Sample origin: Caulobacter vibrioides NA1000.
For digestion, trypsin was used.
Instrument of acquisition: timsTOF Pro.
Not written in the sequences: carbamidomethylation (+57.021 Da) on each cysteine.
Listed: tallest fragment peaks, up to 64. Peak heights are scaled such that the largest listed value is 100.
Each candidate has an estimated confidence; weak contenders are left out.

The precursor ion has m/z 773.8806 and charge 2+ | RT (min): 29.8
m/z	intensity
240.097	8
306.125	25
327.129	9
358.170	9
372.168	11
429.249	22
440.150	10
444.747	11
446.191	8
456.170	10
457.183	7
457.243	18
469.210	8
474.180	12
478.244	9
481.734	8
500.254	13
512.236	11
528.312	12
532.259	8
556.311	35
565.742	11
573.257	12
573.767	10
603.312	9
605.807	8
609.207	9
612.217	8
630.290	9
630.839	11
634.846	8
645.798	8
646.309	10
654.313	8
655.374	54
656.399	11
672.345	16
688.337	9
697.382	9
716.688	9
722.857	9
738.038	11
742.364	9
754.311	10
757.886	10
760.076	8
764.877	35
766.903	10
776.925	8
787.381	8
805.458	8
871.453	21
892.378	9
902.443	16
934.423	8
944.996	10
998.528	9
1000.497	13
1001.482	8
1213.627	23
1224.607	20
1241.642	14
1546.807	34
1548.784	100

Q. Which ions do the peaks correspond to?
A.
  306.125 y3
  358.170 b3
  457.243 b4
  474.180 internal TDQE
  500.254 b9 2+
  528.312 a5
  556.311 b5
  655.374 b6
  764.877 precursor-H2O 2+
  871.453 b8
  892.378 y8
  1224.607 b11-NH3
  1241.642 b11

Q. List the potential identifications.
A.
1) KNDVVVTDQELTDA	confident

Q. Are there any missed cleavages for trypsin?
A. Total missed: 1 (after K1).

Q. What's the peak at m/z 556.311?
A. Peak m/z 556.311 -> b5: the first 5 residues (KNDVV), charge 1+.

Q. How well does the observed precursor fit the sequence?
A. Expected m/z 773.8834; deviation -3.6 ppm.